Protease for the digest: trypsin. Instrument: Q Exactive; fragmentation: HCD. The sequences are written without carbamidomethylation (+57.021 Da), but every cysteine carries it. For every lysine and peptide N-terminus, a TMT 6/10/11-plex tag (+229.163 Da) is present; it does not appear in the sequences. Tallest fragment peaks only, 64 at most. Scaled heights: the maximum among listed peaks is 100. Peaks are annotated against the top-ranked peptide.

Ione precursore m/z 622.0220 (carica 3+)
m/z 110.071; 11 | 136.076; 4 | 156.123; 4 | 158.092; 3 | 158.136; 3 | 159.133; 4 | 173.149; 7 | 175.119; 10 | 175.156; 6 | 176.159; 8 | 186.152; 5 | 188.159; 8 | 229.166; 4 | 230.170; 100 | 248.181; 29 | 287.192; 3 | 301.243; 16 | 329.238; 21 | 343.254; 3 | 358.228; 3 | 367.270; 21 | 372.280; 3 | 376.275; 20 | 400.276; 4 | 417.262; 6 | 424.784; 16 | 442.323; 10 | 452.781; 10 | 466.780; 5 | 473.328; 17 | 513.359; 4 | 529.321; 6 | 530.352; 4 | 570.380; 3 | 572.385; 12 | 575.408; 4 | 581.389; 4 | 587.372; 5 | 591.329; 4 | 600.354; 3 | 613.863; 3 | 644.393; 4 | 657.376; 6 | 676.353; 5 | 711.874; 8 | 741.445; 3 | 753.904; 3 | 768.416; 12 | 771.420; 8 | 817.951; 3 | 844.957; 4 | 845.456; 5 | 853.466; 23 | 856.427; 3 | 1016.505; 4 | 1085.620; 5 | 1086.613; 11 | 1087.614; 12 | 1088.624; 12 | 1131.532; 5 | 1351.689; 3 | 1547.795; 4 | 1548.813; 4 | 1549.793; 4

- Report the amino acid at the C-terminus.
  Lysine [K].

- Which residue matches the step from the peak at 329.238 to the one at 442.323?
  The residue mass of leucine or isoleucine (L/I) is 113.084, which matches the gap of 113.085.

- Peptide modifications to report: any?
  Negative.

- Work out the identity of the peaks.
  376.275,y1+ +K
367.270,y2++ +K
424.784,y3++ +D
676.353,y8++
711.874,y9++ +A
768.416,y10++ +I
329.238,b1+ +V
442.323,b2+ +I
513.359,b3+ +A
570.380,b4+ +G
741.445,b6+ +GN
1016.505,b8+ +CD
1131.532,b9+ +D
301.243,a1+
230.170,cleaved tag

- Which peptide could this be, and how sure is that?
  VIAGGNCDDKK
Estimated confidence: almost certain
Next best: nothing close